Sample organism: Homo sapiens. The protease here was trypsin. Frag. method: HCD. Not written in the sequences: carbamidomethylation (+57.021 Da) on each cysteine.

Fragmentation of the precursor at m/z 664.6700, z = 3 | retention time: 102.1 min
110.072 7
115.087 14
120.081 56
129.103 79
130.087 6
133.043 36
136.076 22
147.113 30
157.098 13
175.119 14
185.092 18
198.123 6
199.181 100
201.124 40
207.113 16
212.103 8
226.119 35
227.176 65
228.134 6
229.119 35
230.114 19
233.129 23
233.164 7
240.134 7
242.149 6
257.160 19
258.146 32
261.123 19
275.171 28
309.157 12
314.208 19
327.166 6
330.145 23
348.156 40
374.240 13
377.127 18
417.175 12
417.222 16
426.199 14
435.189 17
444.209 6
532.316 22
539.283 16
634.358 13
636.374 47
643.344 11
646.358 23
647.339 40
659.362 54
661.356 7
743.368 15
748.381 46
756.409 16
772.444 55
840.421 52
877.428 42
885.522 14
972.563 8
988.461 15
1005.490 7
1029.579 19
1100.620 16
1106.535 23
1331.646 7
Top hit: LLSPYSPQTQETDSAVQK
Confidence in the match: high
Modifications: none; Formula: C86H138N22O32; Calculated monoisotopic mass: 1990.9848 Da; Precursor error: +1.7 ppm; Matched intensity: 46%; Cleavages seen: 11 of 17; Protein match: Disco-interacting protein 2 homolog B (DIP2B, Q9P265); Residues: 48-65; Taxon: Homo sapiens
Peak identities:
a2: 199.181
y1-H2O: 129.103
b2: 227.176
y7: 748.381
y8: 877.428
y6: 647.339
int. SPY: 348.156
y2-NH3: 258.146
y1: 147.113
y2: 275.171
y10: 1106.535
int. SPY-H2O: 330.145
Imm-Y: 136.076
b3: 314.208
y2-H2O: 257.160
int. SPYS: 435.189
y9-NH3: 988.461
y3: 374.240
int. PQT-H2O: 309.157
b6-H2O: 643.344
y9: 1005.490
b6: 661.356
y12: 1331.646
y1-NH3: 130.087
int. PQT: 327.166